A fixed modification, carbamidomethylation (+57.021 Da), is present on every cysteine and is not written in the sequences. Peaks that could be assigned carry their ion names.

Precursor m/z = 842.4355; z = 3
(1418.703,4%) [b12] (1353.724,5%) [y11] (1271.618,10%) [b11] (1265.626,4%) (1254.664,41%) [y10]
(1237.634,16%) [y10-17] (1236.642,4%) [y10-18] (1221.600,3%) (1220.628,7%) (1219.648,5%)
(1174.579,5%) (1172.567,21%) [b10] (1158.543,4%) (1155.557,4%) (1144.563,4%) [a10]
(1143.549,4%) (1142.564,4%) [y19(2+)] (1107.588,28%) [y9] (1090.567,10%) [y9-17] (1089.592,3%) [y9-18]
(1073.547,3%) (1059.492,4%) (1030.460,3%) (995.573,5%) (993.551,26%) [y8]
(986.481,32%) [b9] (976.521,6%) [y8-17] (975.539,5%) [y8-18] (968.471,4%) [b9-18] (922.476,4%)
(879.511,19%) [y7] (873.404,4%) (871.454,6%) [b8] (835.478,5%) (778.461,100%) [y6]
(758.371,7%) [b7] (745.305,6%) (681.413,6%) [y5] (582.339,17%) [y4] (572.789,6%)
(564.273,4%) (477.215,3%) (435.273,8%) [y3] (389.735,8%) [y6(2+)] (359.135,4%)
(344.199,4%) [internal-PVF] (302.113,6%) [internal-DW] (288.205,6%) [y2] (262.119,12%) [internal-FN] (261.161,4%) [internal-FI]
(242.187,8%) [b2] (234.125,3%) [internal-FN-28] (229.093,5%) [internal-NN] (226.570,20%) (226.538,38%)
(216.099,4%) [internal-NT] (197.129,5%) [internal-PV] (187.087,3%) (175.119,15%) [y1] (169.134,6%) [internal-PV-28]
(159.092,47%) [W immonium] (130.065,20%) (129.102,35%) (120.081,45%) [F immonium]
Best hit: IKTDEGNLDWVFNNTPVFFIR (confident, 99%)
Modified residues: none | Elemental formula: C118H173N29O33 | Explained intensity: 74% | Cleavages seen: 15 of 20 | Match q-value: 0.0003 | Measured neutral mass: 2524.285 Da

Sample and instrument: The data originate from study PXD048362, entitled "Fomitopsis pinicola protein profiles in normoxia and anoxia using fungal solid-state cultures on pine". Taxonomy: Fomitopsis pinicola. The proteins were cleaved with trypsin. The instrument was Orbitrap Exploris 480.